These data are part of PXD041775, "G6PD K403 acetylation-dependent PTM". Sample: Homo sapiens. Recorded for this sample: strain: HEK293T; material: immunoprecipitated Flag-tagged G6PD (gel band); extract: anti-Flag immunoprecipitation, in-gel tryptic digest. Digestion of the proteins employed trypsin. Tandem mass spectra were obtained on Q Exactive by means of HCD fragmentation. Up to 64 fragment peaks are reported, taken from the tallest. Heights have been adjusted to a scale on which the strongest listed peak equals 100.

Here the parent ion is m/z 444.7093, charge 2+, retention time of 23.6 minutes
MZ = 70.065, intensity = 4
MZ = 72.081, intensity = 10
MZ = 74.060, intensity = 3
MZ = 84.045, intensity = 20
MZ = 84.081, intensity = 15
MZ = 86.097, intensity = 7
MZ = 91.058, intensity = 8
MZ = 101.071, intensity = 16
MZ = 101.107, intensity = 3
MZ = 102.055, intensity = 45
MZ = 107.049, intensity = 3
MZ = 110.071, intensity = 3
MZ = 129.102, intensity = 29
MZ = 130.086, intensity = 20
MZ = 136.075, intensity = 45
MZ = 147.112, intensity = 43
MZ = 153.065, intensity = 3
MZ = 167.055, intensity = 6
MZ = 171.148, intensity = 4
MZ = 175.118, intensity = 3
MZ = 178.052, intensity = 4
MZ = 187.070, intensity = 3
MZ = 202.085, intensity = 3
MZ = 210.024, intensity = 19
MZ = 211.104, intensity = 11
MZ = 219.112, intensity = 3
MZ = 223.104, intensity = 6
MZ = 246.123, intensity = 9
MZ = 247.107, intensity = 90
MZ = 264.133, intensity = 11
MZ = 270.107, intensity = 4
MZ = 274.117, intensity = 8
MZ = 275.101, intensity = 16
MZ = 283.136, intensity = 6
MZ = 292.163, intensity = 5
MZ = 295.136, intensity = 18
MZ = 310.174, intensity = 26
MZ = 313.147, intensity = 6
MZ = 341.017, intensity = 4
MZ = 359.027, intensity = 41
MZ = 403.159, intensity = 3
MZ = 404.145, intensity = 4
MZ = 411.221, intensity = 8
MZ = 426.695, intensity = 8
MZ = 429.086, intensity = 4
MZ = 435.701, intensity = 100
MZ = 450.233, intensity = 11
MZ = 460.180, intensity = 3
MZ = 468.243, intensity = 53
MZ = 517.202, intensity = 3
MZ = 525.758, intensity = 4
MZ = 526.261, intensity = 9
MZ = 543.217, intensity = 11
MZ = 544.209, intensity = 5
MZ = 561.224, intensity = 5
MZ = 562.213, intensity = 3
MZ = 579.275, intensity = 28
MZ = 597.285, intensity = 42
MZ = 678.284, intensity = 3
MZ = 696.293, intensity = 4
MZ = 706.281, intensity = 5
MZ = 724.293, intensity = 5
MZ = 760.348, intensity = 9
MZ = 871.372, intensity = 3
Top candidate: QYEGTYK
Match confidence: 0.99
Intensity explained: 64%; Backbone bonds with an ion: 6 of 6; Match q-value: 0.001; Measured neutral mass: 887.404 Da; Termini: one end was not made by the enzyme; Order not shown by the fragments: none
Peak labels: 74.060 is Imm-T, 84.045 is Imm-E-H2O, 84.081 is Imm-K-NH3, 101.071 is a1, 101.107 is Imm-K, 102.055 is Imm-E, 129.102 is y1-H2O, 130.086 is y1-NH3, 136.075 is Imm-Y, 147.112 is y1, 187.070 is internal-EG, 264.133 is a2, 274.117 is b2-H2O, 275.101 is b2-NH3, 292.163 is y2-H2O, 310.174 is y2, 403.159 is b3-H2O, 404.145 is b3-NH3, 411.221 is y3, 435.701 is precursor-H2O++, 450.233 is y4-H2O, 460.180 is b4-H2O, 468.243 is y4, 561.224 is b5-H2O, 562.213 is b5-NH3, 579.275 is y5-H2O, 597.285 is y5, 724.293 is b6-H2O, 760.348 is y6